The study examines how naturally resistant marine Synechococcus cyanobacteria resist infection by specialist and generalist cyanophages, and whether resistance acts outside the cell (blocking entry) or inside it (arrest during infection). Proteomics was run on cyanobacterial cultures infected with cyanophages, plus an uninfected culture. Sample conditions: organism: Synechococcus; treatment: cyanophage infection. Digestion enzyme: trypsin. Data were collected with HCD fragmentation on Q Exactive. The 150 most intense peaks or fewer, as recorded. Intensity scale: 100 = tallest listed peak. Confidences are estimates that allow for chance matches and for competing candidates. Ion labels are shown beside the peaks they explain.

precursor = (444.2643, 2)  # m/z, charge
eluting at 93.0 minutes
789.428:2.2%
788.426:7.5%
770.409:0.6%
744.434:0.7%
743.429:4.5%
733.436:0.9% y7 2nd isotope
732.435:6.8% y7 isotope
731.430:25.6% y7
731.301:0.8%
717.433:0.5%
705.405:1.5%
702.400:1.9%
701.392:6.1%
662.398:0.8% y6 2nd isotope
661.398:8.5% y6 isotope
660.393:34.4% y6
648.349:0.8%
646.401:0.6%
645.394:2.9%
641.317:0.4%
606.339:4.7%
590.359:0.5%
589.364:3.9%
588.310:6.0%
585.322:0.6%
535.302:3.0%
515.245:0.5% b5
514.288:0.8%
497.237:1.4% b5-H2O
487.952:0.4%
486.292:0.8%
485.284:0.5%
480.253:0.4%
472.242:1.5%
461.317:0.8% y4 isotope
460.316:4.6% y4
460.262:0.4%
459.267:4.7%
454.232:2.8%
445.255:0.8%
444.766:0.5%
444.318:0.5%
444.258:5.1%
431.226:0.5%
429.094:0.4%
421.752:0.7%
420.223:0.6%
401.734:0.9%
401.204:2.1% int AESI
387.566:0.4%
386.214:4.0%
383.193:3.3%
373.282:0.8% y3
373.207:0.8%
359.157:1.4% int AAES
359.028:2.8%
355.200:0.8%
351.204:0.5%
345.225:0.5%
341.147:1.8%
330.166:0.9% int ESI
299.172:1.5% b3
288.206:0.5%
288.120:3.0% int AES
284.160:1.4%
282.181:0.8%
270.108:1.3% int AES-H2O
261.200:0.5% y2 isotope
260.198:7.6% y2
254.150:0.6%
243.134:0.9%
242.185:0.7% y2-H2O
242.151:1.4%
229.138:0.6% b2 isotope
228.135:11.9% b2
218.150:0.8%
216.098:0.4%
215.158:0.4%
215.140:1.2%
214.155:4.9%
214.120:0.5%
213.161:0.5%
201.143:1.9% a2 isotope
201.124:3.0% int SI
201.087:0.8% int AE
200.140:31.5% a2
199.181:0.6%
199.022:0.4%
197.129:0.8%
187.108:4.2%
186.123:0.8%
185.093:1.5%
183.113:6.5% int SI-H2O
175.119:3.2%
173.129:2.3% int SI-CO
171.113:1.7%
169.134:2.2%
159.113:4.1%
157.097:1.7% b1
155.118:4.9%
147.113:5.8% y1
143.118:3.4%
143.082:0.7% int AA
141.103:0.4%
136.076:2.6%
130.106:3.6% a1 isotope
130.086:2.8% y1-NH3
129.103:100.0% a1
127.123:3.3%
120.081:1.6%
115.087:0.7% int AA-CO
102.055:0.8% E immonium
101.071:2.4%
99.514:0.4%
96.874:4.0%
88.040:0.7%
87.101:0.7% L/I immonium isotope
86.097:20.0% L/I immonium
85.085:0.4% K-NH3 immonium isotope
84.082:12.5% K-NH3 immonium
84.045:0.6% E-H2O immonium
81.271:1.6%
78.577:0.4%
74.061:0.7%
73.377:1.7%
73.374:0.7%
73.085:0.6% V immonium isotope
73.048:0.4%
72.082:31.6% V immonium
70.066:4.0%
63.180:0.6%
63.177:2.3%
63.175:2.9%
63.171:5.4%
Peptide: [Carbamidomethyl]-VAAESILK
Assignment confidence: probable
Runners-up: nothing close
Modified residues: carbamidomethylation on the N-terminus | Molecular formula: C39H70N10O13 | Calculated monoisotopic mass: 886.5124 Da | Precursor mass error: +1.9 ppm | Matched intensity: 68% | Backbone bonds with an ion: 7 of 7 | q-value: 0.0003 | Measured neutral mass: 886.514 Da | Residues whose order the peaks leave open: none